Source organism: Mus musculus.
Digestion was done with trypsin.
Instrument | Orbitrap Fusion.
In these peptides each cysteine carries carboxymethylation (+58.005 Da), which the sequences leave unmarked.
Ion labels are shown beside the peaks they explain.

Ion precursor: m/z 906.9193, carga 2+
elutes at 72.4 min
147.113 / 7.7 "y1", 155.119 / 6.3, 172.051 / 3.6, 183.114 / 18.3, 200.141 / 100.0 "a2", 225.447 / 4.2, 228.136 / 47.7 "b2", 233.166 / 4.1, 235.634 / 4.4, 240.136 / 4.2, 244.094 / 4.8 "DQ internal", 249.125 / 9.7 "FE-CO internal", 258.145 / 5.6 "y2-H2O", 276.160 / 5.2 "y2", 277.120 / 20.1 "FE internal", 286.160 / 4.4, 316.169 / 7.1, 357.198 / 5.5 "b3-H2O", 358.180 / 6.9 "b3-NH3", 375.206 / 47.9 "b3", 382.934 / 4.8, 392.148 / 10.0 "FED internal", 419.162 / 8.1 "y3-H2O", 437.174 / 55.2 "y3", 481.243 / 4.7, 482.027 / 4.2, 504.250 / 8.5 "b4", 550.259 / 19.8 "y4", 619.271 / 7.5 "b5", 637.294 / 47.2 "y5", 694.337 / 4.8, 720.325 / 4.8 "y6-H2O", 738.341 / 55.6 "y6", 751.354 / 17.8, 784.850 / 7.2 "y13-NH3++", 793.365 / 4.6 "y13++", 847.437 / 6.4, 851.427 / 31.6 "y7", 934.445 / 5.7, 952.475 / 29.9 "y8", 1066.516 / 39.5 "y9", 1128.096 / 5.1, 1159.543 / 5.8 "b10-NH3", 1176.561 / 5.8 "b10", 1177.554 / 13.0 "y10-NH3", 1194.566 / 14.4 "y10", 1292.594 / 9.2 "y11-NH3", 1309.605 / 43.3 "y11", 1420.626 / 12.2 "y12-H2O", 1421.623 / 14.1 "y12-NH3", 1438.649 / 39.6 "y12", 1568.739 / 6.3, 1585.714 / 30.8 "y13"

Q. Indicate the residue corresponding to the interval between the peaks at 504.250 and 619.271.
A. That is a gap of 115.021, so it matches aspartate (D) (residue mass 115.027).

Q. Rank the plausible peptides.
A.
1) NLFEDQNTLTSICEK (99%)